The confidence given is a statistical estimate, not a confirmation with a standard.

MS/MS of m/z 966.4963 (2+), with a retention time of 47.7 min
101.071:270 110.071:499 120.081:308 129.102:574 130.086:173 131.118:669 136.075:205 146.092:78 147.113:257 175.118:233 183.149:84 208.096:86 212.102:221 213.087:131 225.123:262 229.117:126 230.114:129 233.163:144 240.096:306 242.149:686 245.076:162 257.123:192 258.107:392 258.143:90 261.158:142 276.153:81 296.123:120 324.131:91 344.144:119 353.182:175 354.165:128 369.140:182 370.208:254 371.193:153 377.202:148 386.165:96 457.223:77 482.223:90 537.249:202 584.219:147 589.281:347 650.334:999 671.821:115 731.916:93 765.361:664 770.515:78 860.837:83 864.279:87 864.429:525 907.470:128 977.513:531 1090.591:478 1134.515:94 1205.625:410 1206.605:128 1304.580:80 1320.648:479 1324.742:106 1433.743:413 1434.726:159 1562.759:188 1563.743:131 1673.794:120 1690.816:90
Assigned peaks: 650.334 is y5; 242.149 is b2; 765.361 is y6; 977.513 is y8; 864.429 is y7; 110.071 is immonium H; 1320.648 is y11; 1090.591 is y9; 1433.743 is y12; 1205.625 is y10; 258.107 is internal QE; 240.096 is internal QE-H2O; 101.071 is immonium Q; 225.123 is b2-NH3; 370.208 is b3; 175.118 is y1; 537.249 is y4; 257.123 is internal QQ; 1562.759 is y13; 353.182 is b3-NH3; 371.193 is internal QEL; 230.114 is internal QE-CO; 229.117 is internal LD; 1673.794 is y14-NH3; 344.144 is internal LDD; 386.165 is internal QQE; 1690.816 is y14; 482.223 is b4-NH3
Ranked matches:
1. LQQELDDLLVDLD[-18.0106]HQR (confidence 0.85)
Mods: dehydration on D13
Chemical formula: C83H134N24O29
Calculated monoisotopic mass: 1930.9749 Da
Source protein: Myosin-9 (Myh9, Q8VDD5)
Protein positions: 1418-1433
Taxon: Mus musculus
Neutral mass: 1930.978 Da

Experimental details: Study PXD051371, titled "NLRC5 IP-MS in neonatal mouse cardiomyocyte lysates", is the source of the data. The biological material was derived from Mus musculus. Neonatal mouse cardiomyocyte lysates were immunoprecipitated with an anti-NLRC5 antibody or control IgG to identify NLRC5-interacting proteins. Runs appear to come from two cell conditions, likely a negative control and NLRC5 overexpression. Cleavage enzyme: trypsin. Instrument = Q Exactive HF; fragmentation = HCD.